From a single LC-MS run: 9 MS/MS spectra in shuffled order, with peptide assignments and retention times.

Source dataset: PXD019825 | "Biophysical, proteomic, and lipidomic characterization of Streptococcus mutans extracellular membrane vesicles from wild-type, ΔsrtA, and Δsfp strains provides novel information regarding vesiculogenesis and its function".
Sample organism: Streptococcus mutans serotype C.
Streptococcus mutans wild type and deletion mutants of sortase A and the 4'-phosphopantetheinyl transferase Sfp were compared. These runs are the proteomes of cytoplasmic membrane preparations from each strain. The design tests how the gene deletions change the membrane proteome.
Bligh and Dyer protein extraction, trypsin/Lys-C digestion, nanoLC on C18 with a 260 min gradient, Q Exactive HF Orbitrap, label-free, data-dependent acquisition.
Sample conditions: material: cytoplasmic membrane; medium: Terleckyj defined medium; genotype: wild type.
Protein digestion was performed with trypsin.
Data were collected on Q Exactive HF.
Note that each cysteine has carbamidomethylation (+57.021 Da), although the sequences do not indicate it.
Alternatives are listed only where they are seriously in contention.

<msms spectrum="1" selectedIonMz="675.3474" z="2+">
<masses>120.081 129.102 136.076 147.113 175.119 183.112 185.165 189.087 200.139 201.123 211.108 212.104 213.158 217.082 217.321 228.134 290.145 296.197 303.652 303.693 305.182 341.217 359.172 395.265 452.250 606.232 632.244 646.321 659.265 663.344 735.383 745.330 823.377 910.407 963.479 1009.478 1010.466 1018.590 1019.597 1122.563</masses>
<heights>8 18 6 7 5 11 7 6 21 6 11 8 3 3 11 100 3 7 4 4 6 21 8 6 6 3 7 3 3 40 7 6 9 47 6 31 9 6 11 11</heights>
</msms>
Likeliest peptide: INIVSCPNFASK
Probability correct: 99%
Peak identities:
228.13  b2+
910.41  y8+
663.34  y6+
1009.48  y9+
341.22  b3+
200.14  a2+
129.10  y1-H2O+
211.11  b2-NH3+
1122.56  y10+
823.38  y7+
212.10  internal-PN
120.08  immonium F
359.17  internal-PNF
185.17  internal-IV-CO
147.11  y1+
452.25  y4+
305.18  y3+
646.32  y6-NH3+
213.16  internal-IV
Elution time: 56.4 minutes

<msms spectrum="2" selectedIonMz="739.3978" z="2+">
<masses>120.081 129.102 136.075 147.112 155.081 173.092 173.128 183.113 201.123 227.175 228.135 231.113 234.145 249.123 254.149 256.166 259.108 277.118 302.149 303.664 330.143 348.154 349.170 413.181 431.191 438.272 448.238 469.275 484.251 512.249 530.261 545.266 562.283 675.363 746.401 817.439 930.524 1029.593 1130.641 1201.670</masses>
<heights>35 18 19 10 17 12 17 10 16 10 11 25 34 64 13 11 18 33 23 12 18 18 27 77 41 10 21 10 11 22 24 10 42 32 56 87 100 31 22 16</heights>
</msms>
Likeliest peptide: EFATVLAALNVDSK
Probability correct: 99%
Peak identities:
930.52  y9+
817.44  y8+
249.12  a2+
746.40  y7+
562.28  y5+
431.19  b4-H2O+
120.08  immonium F
234.15  y2+
277.12  b2+
675.36  y6+
1029.59  y10+
349.17  y3+
530.26  b5-H2O+
1130.64  y11+
448.24  y4+
259.11  b2-H2O+
348.15  b3+
330.14  b3-H2O+
129.10  y1-H2O+
155.08  internal-AT-H2O
173.13  internal-TV-CO
201.12  internal-TV
1201.67  y12+
173.09  internal-AT
228.14  internal-LN
256.17  internal-LAA
147.11  y1+
183.11  internal-TV-H2O
Elution time: 96.3 minutes

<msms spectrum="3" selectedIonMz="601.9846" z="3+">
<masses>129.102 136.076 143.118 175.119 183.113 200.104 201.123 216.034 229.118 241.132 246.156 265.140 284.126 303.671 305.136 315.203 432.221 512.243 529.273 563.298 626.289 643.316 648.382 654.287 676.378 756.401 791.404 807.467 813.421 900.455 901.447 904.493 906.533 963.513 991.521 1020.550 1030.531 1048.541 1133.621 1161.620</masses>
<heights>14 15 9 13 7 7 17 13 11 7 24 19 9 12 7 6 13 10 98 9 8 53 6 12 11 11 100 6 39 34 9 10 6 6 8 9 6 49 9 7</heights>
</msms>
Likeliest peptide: TRFGTLDLSGLNPGEAR
Probability correct: 99%
Peak identities:
791.40  b7+
529.27  y5+
643.32  y6+
1048.54  b10+
813.42  y8+
900.46  y9+
246.16  y2+
265.14  y5++
201.12  internal-LS
175.12  y1+
432.22  y4+
756.40  y7+
229.12  internal-LD
676.38  b6+
512.24  y5-NH3+
904.49  b8+
563.30  b5+
1020.55  a10+
284.13  internal-PGE
991.52  b9+
626.29  y6-NH3+
1161.62  b11+
183.11  internal-LS-H2O
241.13  b2-NH3+
1030.53  b10-H2O+
648.38  a6+
Elution time: 73.4 minutes

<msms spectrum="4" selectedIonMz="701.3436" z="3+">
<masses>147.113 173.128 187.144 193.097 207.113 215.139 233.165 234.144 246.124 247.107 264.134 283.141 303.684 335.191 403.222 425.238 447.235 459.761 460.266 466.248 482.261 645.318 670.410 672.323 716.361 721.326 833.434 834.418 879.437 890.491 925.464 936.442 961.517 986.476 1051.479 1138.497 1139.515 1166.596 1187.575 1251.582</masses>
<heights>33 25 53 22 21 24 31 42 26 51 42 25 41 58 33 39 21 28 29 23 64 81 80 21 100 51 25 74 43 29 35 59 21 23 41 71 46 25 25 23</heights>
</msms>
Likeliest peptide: QYNGKFILSDGYAYFTSK
Probability correct: 99%
Peak identities:
716.36  y6+
645.32  y5+
834.42  b7-NH3+
1138.50  y10+
482.26  y4+
936.44  y8+
335.19  y3+
721.33  b6-NH3+
879.44  y7+
234.14  y2+
264.13  a2+
1051.48  y9+
147.11  y1+
1166.60  b10+
833.43  b7-H2O+
1251.58  y11+
447.24  internal-NGKF
Elution time: 84.5 minutes

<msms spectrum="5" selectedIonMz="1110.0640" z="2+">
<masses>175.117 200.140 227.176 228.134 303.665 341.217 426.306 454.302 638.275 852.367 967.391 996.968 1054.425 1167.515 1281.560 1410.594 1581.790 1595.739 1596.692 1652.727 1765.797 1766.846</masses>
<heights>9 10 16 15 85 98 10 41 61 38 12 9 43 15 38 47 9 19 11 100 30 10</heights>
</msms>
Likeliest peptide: IINLLGGKENISDVDACMTR
Probability correct: 99%
Peak identities:
1652.73  y15+
341.22  b3+
638.28  y5+
1410.59  y12+
1054.43  y9+
454.30  b4+
852.37  y7+
1281.56  y11+
1765.80  y16+
1595.74  y14+
227.18  b2+
228.13  internal-IN
1167.52  y10+
967.39  y8+
200.14  internal-IN-CO
426.31  a4+
996.97  y18++
175.12  y1+
Elution time: 79.1 minutes

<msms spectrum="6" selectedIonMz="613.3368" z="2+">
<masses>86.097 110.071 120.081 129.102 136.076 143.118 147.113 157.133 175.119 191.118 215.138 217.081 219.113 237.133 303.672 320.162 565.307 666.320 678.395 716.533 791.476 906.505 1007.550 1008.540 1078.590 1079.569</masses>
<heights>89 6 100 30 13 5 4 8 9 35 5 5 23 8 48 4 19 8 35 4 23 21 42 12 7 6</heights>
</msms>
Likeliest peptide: FATDLLNYLR
Probability correct: 90%
Peak identities:
120.08  immonium F
86.10  immonium L/I
1007.55  y8+
678.40  y5+
191.12  a2+
791.48  y6+
219.11  b2+
906.51  y7+
565.31  y4+
136.08  immonium Y
175.12  y1+
1078.59  y9+
217.08  internal-TD
320.16  b3+
Elution time: 101.6 minutes

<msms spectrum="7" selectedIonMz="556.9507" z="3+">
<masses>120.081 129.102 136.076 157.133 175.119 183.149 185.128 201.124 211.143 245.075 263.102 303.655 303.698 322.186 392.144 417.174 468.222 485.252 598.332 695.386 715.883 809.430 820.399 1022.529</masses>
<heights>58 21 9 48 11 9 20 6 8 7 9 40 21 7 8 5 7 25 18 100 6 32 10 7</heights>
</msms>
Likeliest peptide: ALFDEANVNPIYFR
Probability correct: 99%
Peak identities:
695.39  y5+
120.08  immonium F
157.13  a2+
809.43  y6+
485.25  y3+
185.13  b2+
598.33  y4+
175.12  y1+
136.08  immonium Y
263.10  internal-FD
183.15  internal-PI-CO
392.14  internal-FDE
211.14  internal-PI
468.22  y3-NH3+
322.19  y2+
245.08  internal-DE
1022.53  y8+
Elution time: 98.0 minutes

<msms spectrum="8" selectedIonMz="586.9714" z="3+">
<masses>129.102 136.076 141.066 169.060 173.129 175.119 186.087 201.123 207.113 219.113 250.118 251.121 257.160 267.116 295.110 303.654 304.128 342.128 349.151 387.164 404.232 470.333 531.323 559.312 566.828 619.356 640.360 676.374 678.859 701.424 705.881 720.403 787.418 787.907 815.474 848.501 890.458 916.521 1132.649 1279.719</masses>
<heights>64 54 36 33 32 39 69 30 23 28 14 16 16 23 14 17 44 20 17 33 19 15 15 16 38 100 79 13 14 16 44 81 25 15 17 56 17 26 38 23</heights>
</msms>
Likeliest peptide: ANYMFGGGLKTPVTFR
Probability correct: 99%
Peak identities:
619.36  y5+
720.40  y6+
640.36  y12++
186.09  b2+
848.50  y7+
136.08  immonium Y
705.88  y13++
175.12  y1+
1132.65  y11+
566.83  y11++
169.06  b2-NH3+
173.13  internal-VT-CO
201.12  internal-VT
787.42  y14++
1279.72  y12+
267.12  internal-YM-CO
349.15  b3+
295.11  internal-YM
Likely co-fragmented peptide: SFIDKGELVPDEVTNGIVKER, charge 4, m/z 587.06; its peaks: y4+ 531.32, y7+ 815.47, b8+ 890.46, y8+ 916.52
Elution time: 74.8 minutes

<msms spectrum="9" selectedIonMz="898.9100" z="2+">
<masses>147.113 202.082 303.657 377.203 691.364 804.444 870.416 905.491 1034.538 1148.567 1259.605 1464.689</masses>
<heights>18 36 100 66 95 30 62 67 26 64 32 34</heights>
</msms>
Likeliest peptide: GGSMGMQNETLSNITEK
Probability correct: 99%
Peak identities:
691.36  y6+
905.49  y8+
377.20  y3+
1148.57  y10+
202.08  b3+
1464.69  y13+
1259.61  y11-NH3+
804.44  y7+
1034.54  y9+
147.11  y1+
Elution time: 54.8 minutes